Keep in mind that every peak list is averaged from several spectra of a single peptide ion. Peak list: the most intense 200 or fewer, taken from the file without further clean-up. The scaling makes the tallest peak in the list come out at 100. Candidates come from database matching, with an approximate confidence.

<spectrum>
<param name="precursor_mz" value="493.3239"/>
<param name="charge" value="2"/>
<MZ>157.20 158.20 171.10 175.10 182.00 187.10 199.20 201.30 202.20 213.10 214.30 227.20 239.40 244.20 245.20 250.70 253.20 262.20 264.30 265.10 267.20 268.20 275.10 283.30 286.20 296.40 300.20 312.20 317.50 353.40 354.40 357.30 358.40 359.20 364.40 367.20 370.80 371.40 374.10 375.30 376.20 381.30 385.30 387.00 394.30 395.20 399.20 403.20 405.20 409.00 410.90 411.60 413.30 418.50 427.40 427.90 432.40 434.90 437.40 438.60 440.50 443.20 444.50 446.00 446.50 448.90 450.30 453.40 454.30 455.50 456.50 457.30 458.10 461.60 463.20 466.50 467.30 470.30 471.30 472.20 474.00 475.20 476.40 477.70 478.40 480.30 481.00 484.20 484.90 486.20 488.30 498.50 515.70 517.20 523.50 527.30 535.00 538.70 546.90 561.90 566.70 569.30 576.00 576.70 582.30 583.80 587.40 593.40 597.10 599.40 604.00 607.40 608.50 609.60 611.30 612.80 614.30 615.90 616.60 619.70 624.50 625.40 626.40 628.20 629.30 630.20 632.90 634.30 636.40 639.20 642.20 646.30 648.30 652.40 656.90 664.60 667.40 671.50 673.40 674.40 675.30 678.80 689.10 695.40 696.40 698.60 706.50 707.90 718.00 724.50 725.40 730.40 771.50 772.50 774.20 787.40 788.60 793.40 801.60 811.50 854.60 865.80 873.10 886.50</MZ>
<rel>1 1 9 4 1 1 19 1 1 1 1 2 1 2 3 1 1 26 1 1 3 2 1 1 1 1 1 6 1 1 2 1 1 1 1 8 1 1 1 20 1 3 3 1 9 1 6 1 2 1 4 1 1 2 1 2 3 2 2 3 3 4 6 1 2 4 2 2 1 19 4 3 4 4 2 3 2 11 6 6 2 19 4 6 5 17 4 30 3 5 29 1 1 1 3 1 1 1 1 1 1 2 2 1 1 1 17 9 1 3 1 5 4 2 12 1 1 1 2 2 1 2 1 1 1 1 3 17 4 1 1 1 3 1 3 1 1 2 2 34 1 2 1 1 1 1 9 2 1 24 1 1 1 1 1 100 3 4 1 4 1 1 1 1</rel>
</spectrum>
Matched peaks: 787.40 (y7), 674.40 (y6), 484.20 (precursor-18(2+)), 488.30 (y4), 262.20 (y2), 724.50 (b7), 375.30 (y3), 199.20 (b2), 480.30 (b5-18), 587.40 (y5), 611.30 (b6), 470.30 (y4-18 or a5), 171.10 (a2), 706.50 (b7-18), 593.40 (b6-18), 394.30 (y7(2+)), 399.20 (b4), 312.20 (b3), 175.10 (y1), 811.50 (b8), 788.60 (y7+i), 381.30 (b4-18), 569.30 (y5-18), 675.30 (y6+i), 376.20 (y3+i), 725.40 (b7+i)
Peptide matches:
  VVLSVILSR, 0.99
Chemical formula: C45H84N12O12
Monoisotopic mass: 984.6332 Da
Share of listed intensity explained: 57%
From protein: Cullin-associated NEDD8-dissociated protein 1 (knd1, Q9P3A8)
Location: 359-367
Species: Schizosaccharomyces pombe
Order not shown by the fragments: none

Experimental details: Sample from Schizosaccharomyces pombe. The peptide ions were fragmented by CID. MS2 resolution: low (0.5 m/z tolerance).